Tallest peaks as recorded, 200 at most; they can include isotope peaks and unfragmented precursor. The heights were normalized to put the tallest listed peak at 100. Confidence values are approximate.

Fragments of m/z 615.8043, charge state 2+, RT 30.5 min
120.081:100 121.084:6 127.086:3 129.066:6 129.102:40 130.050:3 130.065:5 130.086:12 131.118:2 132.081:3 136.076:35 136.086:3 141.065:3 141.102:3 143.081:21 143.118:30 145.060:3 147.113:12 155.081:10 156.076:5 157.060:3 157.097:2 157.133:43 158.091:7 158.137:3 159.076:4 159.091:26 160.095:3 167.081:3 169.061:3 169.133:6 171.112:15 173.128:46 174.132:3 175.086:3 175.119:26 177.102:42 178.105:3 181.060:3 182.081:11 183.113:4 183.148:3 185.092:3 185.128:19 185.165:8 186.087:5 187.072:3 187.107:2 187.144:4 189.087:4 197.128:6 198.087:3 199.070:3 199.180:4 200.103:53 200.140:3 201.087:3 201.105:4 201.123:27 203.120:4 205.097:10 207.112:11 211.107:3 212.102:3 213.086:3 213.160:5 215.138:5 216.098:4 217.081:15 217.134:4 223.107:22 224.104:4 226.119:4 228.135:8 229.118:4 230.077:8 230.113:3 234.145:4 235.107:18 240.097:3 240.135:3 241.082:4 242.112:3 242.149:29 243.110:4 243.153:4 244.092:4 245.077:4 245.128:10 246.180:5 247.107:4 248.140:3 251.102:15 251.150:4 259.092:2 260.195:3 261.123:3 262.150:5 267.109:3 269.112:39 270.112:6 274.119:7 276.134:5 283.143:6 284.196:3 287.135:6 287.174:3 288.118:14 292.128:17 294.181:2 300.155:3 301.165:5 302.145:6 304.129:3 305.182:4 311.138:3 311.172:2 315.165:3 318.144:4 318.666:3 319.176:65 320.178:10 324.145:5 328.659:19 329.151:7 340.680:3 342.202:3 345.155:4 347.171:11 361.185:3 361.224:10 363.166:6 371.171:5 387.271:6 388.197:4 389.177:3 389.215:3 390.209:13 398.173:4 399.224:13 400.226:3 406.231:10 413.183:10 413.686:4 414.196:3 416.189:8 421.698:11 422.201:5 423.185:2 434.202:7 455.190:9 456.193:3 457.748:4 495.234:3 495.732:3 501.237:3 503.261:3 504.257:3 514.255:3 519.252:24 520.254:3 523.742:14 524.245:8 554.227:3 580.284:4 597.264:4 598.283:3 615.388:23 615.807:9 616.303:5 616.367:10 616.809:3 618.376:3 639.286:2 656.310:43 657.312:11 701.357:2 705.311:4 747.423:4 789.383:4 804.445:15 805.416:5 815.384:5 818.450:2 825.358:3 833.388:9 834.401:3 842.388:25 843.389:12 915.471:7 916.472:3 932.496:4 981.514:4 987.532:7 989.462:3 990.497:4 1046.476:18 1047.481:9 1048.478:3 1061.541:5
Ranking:
1. ALGFWHEQSR: 99%
Monoisotopic mass: 1229.5942 Da; Protein match: Meprin A subunit beta (Mep1b, Q61847); Residues: 158-167; Species: Mus musculus; Observed mass: 1229.594 Da; Termini: one end was not made by the enzyme; Residues the ladder does not order: none
Fragment annotation: F immonium = 120.081 | F immonium isotope = 121.084 | a2 = 157.133 | y1-NH3 = 158.091 | a2 isotope = 158.137 | W immonium = 159.091 | W immonium isotope = 160.095 | y1 = 175.119 | b2 = 185.128 | b3 = 242.149 | b3 isotope = 243.153 | y2 = 262.150 | y5++ = 328.659 | a4 = 361.224 | b4 = 389.215 | y3 = 390.209 | y6-NH3++ = 413.183 | y6-NH3++ isotope = 413.686 | y6++ = 421.698 | y6++ isotope = 422.201 | y7++ = 495.234 | y7++ isotope = 495.732 | y4-H2O = 501.237 | LGFW internal = 504.257 | y4 = 519.252 | y4 isotope = 520.254 | y8++ = 523.742 | y8++ isotope = 524.245 | y9++ = 580.284 | parent++ = 615.807 | parent++ isotope = 616.303 | parent++ 2nd isotope = 616.809 | y5-NH3 = 639.286 | y5 = 656.310 | y5 isotope = 657.312 | y6-NH3 = 825.358 | y6 = 842.388 | y6 isotope = 843.389 | y7 = 989.462 | y8 = 1046.476 | y8 isotope = 1047.481 | y8 2nd isotope = 1048.478

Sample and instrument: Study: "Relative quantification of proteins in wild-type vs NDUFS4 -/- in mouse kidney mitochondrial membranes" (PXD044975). The biological material was derived from Mus musculus. Sample conditions: material: kidney mitochondrial membranes; genotype: wild type; health: healthy; time: age 4-5 weeks. The protease used was trypsin. Data were collected with HCD fragmentation on Q Exactive HF.